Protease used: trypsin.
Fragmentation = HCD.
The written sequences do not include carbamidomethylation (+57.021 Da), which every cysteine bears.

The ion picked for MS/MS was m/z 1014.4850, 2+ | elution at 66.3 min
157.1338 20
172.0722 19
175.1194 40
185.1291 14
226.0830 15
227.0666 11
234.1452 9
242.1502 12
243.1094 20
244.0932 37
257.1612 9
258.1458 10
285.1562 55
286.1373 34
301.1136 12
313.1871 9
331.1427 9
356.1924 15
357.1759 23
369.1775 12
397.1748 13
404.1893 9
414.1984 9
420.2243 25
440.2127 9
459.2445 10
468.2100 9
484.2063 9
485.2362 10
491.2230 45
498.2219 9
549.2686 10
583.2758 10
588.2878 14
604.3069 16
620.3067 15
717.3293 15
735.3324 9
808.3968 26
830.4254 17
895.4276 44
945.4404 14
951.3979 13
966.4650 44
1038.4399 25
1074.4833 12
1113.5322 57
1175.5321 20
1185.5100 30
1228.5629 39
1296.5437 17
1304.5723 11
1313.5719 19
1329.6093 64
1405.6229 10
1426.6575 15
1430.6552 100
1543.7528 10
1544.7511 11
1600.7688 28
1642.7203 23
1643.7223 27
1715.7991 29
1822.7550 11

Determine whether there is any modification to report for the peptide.
No modifications to list.

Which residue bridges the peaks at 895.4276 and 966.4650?
Taking the difference yields 71.0374, in agreement with alanine (A), residue mass 71.0371.

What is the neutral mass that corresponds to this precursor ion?
2026.955 Da, obtained as 2 × (m/z − 1.00728).

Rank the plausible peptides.
ALQDGLTTDFASGFISNDR - firm, 99%

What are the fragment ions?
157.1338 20 a2
172.0722 19 n/a
175.1194 40 y1
185.1291 14 b2
226.0830 15 n/a
227.0666 11 n/a
234.1452 9 n/a
242.1502 12 internal LQ
243.1094 20 n/a
244.0932 37 internal QD
257.1612 9 n/a
258.1458 10 n/a
285.1562 55 n/a
286.1373 34 n/a
301.1136 12 internal QDG
313.1871 9 b3
331.1427 9 n/a
356.1924 15 n/a
357.1759 23 internal LQD
369.1775 12 n/a
397.1748 13 n/a
404.1893 9 y3
414.1984 9 internal LQDG
420.2243 25 n/a
440.2127 9 n/a
459.2445 10 n/a
468.2100 9 b5-NH3
484.2063 9 n/a
485.2362 10 b5
491.2230 45 y4
498.2219 9 n/a
549.2686 10 n/a
583.2758 10 n/a
588.2878 14 n/a
604.3069 16 y5
620.3067 15 n/a
717.3293 15 n/a
735.3324 9 n/a
808.3968 26 y7
830.4254 17 n/a
895.4276 44 y8
945.4404 14 n/a
951.3979 13 n/a
966.4650 44 y9
1038.4399 25 n/a
1074.4833 12 n/a
1113.5322 57 y10
1175.5321 20 n/a
1185.5100 30 n/a
1228.5629 39 y11
1296.5437 17 n/a
1304.5723 11 n/a
1313.5719 19 n/a
1329.6093 64 y12
1405.6229 10 n/a
1426.6575 15 n/a
1430.6552 100 y13
1543.7528 10 y14
1544.7511 11 y14 M+1
1600.7688 28 y15
1642.7203 23 n/a
1643.7223 27 n/a
1715.7991 29 y16
1822.7550 11 n/a